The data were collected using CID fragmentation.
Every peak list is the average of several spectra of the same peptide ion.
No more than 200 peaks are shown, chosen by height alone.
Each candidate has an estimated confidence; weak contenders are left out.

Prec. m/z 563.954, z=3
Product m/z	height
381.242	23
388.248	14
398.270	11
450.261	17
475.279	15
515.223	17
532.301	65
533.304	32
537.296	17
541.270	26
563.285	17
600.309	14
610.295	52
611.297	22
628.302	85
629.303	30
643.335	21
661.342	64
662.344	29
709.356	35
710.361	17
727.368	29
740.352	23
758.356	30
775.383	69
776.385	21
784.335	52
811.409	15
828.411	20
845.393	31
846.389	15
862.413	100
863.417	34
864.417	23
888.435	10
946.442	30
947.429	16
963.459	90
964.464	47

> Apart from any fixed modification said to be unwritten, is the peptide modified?
Yes, the peptide has carbamidomethylation on C5.

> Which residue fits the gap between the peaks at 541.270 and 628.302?
The spacing of 87.032 matches serine (S), whose residue mass is 87.032.

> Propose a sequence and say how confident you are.
  PVIAC[Carbamidomethyl]SVTSNEGSQLK (confident, 99%)

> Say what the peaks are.
388.248 y3, 475.279 y4, 532.301 y5, 661.342 y6, 775.383 y7, 862.413 y8, 963.459 y9, 381.242 b4, 541.270 b5, 628.302 b6, 727.368 b7, 828.411 b8, 643.335 y6-H2O, 758.356 y7-NH3, 845.393 y8-NH3, 946.442 y9-NH3, 610.295 b6-H2O, 709.356 b7-H2O, 600.309 a6, 533.304 y5 13C, 611.297 b6-H2O 13C, 629.303 b6 13C, 662.344 y6 13C, 710.361 b7-H2O 13C, 776.385 y7 13C, 846.389 y8-NH3 13C, 863.417 y8 13C, 864.417 y8 13C2, 964.464 y9 13C

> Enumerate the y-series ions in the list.
y3, y4, y5, y6, y7, y8 and y9.

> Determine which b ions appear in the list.
b4, b5, b6, b7 and b8.